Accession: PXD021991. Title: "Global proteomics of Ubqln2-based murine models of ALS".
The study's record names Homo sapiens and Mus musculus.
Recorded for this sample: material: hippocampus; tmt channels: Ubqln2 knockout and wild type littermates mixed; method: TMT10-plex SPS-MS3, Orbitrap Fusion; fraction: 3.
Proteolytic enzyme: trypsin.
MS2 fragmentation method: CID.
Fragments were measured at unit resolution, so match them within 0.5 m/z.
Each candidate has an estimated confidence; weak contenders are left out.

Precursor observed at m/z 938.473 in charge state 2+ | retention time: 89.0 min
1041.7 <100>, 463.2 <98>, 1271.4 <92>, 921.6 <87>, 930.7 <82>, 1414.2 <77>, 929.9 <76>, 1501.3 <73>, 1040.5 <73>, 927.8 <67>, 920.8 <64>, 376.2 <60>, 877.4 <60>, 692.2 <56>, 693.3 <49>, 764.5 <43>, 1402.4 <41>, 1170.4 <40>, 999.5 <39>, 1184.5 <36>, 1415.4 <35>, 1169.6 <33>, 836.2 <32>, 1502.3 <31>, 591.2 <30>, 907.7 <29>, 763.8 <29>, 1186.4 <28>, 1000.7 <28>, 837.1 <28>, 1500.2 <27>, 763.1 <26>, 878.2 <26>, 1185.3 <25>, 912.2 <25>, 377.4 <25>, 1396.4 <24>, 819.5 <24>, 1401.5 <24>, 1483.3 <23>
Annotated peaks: 376.2 y1 or b3 | 463.2 y2 | 591.2 y3 | 692.2 y4 | 836.2 b7 | 877.4 y6 | 878.2 y6 M+1 | 999.5 b8 | 1000.7 b8 M+1 | 1040.5 y7 | 1169.6 y8 | 1184.5 b10 | 1185.3 b10 M+1 | 1396.4 b12-17 | 1401.5 y10
Suggested sequence: FVEVMTEYNATQSK(tmt), secure
Calculated monoisotopic mass: 1874.9287 Da; Explained intensity: 35%; Cleavages seen: 7 of 13; Protein match: Syntaxin-1B (STX1B, P61266); Protein positions: 126-139; Neutral mass: 1874.931 Da; Residues whose order the peaks leave open: F1-V4, M5-T6, N9-A10, S13-K14